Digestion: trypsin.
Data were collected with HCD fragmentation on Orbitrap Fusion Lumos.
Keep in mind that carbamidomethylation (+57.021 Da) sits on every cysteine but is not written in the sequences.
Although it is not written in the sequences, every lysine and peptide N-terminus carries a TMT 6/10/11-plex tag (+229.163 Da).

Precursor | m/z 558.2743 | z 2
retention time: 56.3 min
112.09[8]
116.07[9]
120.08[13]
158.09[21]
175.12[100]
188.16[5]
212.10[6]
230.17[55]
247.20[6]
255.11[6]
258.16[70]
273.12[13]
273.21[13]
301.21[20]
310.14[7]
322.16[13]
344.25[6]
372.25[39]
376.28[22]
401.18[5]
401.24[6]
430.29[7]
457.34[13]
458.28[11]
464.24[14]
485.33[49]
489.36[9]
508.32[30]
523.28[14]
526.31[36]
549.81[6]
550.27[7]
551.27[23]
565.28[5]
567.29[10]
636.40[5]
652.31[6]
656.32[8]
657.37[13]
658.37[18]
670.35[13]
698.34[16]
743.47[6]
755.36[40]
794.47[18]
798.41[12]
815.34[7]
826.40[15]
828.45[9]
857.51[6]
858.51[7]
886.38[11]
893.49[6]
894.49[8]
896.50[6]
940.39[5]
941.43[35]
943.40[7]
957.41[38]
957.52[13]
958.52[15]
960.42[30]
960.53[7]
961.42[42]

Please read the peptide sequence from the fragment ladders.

The uncharged mass of the precursor at m/z 558.2743 (2+) is 1114.534 Da.

y series (read from the C-terminus; start 19.018, water plus a proton):
y1 175.12: +156.10 = R
y 565.28: +390.16 = an unassigned stretch
y 652.31: +87.03 = S
y 815.34: +163.03 = M(+31.99)
Step from the final y ion to the whole peptide (MH+): 300.20 = A with the terminal +229.16

b ions, from the N-terminus, starting at a proton (1.007):
b1 301.21: +300.20 = A with the terminal +229.16
b2 464.24: +163.03 = M(+31.99)
b3 551.27: +87.03 = S
b4 698.34: +147.07 = F
b5 755.36: +57.02 = G
b6 826.40: +71.04 = A
b7 941.43: +115.03 = D
What is left from the last b ion to MH+ less water: 156.10 = R

So the match is AM[Dioxidation]SFGADR, and its mass works out to 1114.528 Da.

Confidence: 90%
Assignments:
  175.12 y1
  230.17 whole tag
  755.36 b5
  941.43 b7
  551.27 b3
  158.09 y1-NH3
  301.21 b1
  698.34 b4
  826.40 b6
  464.24 b2
  523.28 a3
  120.08 imm F
  670.35 a4
  273.12 y2-NH3
  273.21 a1
  798.41 a6
  112.09 imm R-NH3
  815.34 y7
  652.31 y6
  565.28 y5
  401.18 y4-NH3